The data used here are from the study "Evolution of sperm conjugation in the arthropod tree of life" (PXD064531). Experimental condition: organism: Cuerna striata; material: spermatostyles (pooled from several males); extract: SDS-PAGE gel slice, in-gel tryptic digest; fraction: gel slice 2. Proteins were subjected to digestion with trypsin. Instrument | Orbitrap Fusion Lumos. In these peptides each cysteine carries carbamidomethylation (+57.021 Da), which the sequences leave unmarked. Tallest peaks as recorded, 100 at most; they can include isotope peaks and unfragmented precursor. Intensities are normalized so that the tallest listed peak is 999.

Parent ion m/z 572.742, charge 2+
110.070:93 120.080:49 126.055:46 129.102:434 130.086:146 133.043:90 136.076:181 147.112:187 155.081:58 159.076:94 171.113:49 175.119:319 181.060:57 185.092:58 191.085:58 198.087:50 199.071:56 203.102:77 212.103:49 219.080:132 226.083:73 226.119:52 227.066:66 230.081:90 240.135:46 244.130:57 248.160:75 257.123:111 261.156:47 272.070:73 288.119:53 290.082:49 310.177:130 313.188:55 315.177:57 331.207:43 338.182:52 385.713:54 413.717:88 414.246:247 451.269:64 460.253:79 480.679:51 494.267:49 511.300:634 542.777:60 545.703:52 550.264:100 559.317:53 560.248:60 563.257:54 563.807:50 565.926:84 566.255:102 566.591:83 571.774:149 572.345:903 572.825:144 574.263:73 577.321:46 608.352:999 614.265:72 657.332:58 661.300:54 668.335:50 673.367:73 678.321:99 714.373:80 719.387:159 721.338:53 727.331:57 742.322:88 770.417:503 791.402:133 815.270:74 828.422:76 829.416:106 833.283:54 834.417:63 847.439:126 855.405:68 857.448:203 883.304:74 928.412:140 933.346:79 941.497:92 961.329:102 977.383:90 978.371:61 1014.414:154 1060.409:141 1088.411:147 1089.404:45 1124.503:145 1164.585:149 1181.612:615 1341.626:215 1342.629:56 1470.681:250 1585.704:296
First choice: ECLQM(ox)EYR (prob. 90%)
Modifications: oxidation on M5; Calculated mass: 1143.4689 Da; Intensity explained: 10%; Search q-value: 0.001; Protein: 3-hydroxyisobutyryl-CoA hydrolase, mitochondrial (g.31990, A0A1B6H0K1); Protein positions: 315-322; Residues whose order the peaks leave open: E1-C2, M5-E6
Matched peaks: 175.12 is y1 | 338.18 is y2 | 614.27 is y4 | 742.32 is y5 | 855.41 is y6 | 290.08 is b2 | 550.26 is y4-64 | 678.32 is y5-64 | 791.40 is y6-64 | 272.07 is b2-18 | 133.04 is immonium C(cam) | 136.08 is immonium Y